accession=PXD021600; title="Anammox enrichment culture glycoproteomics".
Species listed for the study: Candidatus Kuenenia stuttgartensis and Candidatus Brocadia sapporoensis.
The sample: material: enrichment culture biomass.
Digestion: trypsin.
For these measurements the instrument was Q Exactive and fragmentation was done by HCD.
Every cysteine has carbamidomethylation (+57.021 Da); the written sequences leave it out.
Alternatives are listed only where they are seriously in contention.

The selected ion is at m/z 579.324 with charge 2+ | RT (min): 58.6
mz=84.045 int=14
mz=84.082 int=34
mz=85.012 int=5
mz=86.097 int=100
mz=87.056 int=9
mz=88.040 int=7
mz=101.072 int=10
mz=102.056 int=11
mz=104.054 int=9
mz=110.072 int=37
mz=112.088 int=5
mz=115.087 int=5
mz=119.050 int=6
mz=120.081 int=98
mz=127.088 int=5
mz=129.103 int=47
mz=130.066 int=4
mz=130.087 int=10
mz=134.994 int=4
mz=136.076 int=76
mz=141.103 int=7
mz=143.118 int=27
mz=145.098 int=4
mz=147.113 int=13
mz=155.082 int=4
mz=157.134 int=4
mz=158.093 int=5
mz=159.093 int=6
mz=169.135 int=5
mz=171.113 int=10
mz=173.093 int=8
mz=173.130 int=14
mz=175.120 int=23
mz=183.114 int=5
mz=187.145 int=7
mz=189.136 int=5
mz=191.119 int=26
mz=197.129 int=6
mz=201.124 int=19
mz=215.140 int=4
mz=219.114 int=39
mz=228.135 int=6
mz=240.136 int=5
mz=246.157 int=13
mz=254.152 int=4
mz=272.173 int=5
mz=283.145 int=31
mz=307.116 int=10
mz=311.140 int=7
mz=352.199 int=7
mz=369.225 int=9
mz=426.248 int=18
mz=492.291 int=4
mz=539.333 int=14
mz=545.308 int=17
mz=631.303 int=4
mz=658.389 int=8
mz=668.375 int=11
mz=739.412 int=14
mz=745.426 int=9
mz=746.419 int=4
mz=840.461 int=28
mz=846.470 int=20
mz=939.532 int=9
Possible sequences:
- FAVTAELGPPR (confidence 99%)
Molecular formula: C53H84N14O15
Calculated monoisotopic mass: 1156.6241 Da
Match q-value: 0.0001
Peak assignments: 84.045 E-H2O immonium | 86.097 L/I immonium | 102.056 E immonium | 112.088 R-NH3 immonium | 120.081 F immonium | 127.088 internal GP-CO | 143.118 internal AV-CO | 145.098 internal TA-CO | 155.082 internal GP | 158.093 y1-NH3 | 171.113 internal AV | 173.093 internal TA | 173.130 internal VT-CO | 175.120 y1 | 183.114 internal VT-H2O | 191.119 a2 | 201.124 internal VT | 219.114 b2 | 272.173 y2 | 352.199 y3-NH3 | 369.225 y3 | 426.248 y4 | 539.333 y5 | 668.375 y6 | 739.412 y7 | 840.461 y8 | 939.532 y9
Likely also present: FYTSLGIEAR [z=2] - 246.157 y2 | 311.140 b2 | 545.308 y5 | 658.389 y6 | 745.426 y7 | 846.470 y8